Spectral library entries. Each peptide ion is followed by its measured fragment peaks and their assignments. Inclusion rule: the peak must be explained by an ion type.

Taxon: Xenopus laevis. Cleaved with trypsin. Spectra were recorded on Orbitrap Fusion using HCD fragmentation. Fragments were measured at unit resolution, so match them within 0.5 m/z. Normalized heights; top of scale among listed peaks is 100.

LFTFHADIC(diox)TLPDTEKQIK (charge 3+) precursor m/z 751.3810
129.11; 15 = y1-H2O+ | 147.10; 13 = y1+ | 233.14; 16 = a2+ | 261.19; 10 = b2+ | 359.15; 10 = b6++ | 362.26; 5 = b3+ |
370.27; 6 = y3-H2O+ | 373.62; 5 = y6++ | 388.21; 5 = y3+ | 474.30; 5 = y12+++ | 479.75; 71 = y8++ | 516.29; 9 = y4+ |
591.68; 9 = b10++ | 618.38; 7 = a5+ | 646.35; 8 = b5+ | 699.30; 10 = b6-H2O+ | 717.37; 10 = b6+ | 746.38; 19 = y6+ |
832.36; 21 = b7+ | 833.29; 10 = b7+ isotope | 861.40; 13 = y7+ | 940.51; 11 = y8-H2O+ | 945.41; 28 = b8+ | 946.41; 14 = b8+ isotope |
958.45; 100 = y8+ | 959.44; 33 = y8+ isotope | 1080.49; 17 = b9+ | 1081.50; 7 = b9+ isotope | 1163.53; 7 = b10-H2O+ | 1164.52; 6 = b10-H2O+ isotope
Match confidence: very likely

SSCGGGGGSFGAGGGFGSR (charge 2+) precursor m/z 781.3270
147.11; 19 = a2+ | 157.00; 30 = b2-H2O+ or y1-H2O+ | 175.17; 33 = y1+ | 244.14; 31 = y2-H2O+ | 262.18; 16 = y2+ | 374.21; 16 = b5-H2O+ or y9-H2O++ |
563.19; 16 = b8+ | 580.29; 31 = y6+ | 637.25; 67 = y7+ | 638.30; 36 = y7+ isotope | 765.19; 100 = y9+ | 766.24; 50 = y9+ isotope |
912.38; 38 = y10+ | 999.43; 42 = y11+ | 1000.48; 16 = y11+ isotope | 1056.50; 50 = y12+ | 1057.38; 18 = y12+ isotope | 1113.37; 37 = y13+ |
1114.37; 23 = y13+ isotope | 1170.58; 33 = y14+ | 1171.45; 13 = y14+ isotope | 1227.52; 24 = y15+ | 1228.43; 20 = y15+ isotope | 1284.55; 23 = y16+ |
1285.55; 12 = y16+ isotope | 1387.45; 13 = b18+ or y17+
Match confidence: near certain